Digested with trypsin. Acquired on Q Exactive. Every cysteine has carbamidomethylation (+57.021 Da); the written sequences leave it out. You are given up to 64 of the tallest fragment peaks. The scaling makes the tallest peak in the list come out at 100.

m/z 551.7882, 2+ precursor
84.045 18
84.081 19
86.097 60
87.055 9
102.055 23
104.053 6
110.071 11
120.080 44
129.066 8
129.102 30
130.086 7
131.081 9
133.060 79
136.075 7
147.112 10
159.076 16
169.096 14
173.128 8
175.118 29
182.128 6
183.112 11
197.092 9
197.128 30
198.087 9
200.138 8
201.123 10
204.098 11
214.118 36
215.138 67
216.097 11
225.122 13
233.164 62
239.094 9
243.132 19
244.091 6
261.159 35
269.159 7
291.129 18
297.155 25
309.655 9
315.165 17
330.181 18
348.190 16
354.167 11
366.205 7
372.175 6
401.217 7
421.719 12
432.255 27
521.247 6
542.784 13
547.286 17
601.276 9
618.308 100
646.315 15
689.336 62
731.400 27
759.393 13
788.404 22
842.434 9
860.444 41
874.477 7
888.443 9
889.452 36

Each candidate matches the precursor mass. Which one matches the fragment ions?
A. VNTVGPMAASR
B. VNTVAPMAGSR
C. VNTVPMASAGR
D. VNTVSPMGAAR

Option: B; peptide: VNTVAPMAGSR. Match counts for b and y ions: 6 for A, 8 for B, 6 for C and 6 for D.

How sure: very high, 99%
What each peak is:
- 689.34: y7
- 214.12: b2
- 889.45: y9
- 175.12: y1
- 297.16: b3-H2O
- 788.40: y8
- 315.17: b3
- 542.78: p-H2O(2+)
- 216.10: internal AGS
- 601.28: y6-NH3
- 309.66: y6(2+)
- 198.09: internal AGS-H2O
- 87.06: Imm-N
- 197.09: b2-NH3
- 104.05: Imm-M
- 521.25: y5